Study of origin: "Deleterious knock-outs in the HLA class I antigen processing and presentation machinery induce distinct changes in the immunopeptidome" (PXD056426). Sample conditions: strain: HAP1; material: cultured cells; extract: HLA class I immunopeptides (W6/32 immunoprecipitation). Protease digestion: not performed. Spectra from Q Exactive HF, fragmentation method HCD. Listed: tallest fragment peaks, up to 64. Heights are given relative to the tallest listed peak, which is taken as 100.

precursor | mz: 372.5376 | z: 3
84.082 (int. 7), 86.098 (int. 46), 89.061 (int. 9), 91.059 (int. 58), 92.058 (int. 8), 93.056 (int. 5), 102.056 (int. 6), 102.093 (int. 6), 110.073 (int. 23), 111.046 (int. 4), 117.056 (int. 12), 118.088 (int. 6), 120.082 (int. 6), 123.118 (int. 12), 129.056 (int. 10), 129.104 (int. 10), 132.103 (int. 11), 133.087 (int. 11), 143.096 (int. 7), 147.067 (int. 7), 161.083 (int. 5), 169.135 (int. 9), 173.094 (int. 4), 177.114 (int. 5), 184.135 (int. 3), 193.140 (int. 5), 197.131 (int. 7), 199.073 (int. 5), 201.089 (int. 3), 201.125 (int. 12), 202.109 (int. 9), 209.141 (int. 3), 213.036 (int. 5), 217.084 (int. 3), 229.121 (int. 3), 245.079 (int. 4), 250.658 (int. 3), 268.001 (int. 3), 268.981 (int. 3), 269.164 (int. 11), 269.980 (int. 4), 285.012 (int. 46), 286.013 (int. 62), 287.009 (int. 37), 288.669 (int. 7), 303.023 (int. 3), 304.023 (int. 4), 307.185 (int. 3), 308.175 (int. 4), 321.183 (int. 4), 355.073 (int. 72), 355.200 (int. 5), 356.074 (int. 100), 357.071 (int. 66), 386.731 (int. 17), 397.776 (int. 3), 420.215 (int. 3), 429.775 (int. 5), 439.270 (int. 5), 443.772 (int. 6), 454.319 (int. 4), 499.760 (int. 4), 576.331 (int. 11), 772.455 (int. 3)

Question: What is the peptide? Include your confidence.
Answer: VEDPVHGIHL, 99%

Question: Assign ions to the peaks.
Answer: {"86.098": "immonium L/I", "102.056": "immonium E", "110.073": "immonium H", "132.103": "y1", "201.125": "a2", "229.121": "b2", "269.164": "y2", "288.669": "y5^2+", "386.731": "y7^2+", "439.270": "y4", "499.760": "y9-H2O^2+", "576.331": "y5", "772.455": "y7"}